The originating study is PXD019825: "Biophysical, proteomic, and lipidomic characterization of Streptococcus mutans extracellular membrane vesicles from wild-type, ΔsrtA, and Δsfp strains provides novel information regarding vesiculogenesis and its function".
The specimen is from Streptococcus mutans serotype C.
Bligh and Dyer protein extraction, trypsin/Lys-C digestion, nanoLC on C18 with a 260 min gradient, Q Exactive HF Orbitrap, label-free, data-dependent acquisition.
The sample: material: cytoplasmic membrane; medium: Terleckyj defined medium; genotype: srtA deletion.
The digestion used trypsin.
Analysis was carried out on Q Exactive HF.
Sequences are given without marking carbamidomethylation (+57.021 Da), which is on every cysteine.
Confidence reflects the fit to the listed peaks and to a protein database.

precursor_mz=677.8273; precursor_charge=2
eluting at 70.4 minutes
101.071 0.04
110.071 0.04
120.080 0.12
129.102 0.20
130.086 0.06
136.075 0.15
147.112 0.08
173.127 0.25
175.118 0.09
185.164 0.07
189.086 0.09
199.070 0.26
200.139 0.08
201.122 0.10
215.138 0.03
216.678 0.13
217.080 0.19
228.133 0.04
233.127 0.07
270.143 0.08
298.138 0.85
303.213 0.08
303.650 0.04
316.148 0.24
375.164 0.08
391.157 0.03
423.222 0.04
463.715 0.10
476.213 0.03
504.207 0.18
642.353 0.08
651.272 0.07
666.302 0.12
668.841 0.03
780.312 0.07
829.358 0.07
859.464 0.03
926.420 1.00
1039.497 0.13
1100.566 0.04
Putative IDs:
1) DTVIPYNEFEK | 0.99
PTMs: none
Formula: C62H91N13O21
Calculated monoisotopic mass: 1353.6452 Da
Matched intensity: 82%
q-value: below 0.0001
Taxon: Streptococcus mutans
Neutral mass: 1353.640 Da
Order not fixed by the main ion series: D1-T2, N7-E8, F9-E10
Assigned peaks: 120.080 imm F, 129.102 y1-H2O, 130.086 y1-NH3, 136.075 imm Y, 147.112 y1, 173.127 internal TV-CO, 189.086 a2, 199.070 b2-H2O, 201.122 internal TV, 217.080 b2, 298.138 b3-H2O, 316.148 b3, 375.164 internal PYN, 391.157 internal NEF, 423.222 y3, 463.715 y7++, 504.207 internal PYNE, 651.272 internal PYNEF, 666.302 y5, 780.312 internal PYNEFE, 829.358 y6, 926.420 y7, 1039.497 y8